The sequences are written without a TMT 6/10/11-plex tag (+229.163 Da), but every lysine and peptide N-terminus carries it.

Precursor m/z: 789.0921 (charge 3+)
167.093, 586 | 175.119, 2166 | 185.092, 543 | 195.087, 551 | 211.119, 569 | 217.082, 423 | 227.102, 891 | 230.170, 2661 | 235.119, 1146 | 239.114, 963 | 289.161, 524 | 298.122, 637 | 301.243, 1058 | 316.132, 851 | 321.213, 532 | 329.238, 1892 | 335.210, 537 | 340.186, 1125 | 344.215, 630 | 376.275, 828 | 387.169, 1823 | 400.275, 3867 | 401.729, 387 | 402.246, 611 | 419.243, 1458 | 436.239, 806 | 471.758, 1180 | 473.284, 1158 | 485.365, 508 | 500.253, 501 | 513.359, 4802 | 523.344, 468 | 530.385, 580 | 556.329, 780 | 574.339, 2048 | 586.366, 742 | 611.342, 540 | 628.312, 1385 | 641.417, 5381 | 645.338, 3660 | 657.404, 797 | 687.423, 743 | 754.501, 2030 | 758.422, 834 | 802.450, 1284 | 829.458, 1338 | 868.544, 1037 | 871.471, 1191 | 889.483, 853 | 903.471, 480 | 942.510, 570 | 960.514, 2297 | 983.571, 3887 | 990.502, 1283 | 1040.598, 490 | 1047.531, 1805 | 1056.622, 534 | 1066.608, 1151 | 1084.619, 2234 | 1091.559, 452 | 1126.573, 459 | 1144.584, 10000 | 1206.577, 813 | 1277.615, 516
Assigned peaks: 1144.584 [y10], 641.417 [b4], 513.359 [b3], 983.571 [b7], 400.275 [b2], 645.338 [y5], 230.170 [tag ion], 1084.619 [b8], 175.119 [y1], 754.501 [b5], 329.238 [b1], 387.169 [int. PSMA], 1047.531 [y9], 419.243 [y3], 628.312 [y5-NH3], 829.458 [y7], 1066.608 [b8-H2O], 235.119 [int. HP], 340.186 [int. IPE], 301.243 [a1], 868.544 [b6], 239.114 [int. TH], 227.102 [int. PE], 316.132 [int. PSM], 758.422 [y6], 298.122 [int. PSM-H2O], 211.119 [int. TH-CO], 185.092 [int. PS], 611.342 [b9 2+], 1056.622 [a8], 485.365 [a3], 500.253 [int. PSMAI], 1126.573 [y10-H2O], 217.082 [int. DT]
Assignment: VAIQLNDTHPSMAIPELMR
Certainty: confident
PTMs: only the fixed ones; Calculated mass: 2364.2497 Da; Intensity explained: 72%; Measured neutral mass: 2364.254 Da

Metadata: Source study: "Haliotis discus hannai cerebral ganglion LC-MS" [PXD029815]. The sample analysed here came from Haliotis discus hannai. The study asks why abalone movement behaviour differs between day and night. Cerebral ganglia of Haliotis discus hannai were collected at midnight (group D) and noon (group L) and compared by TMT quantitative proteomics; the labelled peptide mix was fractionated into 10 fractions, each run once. Sample details: run type: fraction series; material: cerebral ganglion; time of day: 00:00 (group D) and 12:00 (group L) mixed in TMT set. The digestion used trypsin. MS instrument: LTQ FT | fragmentation: HCD.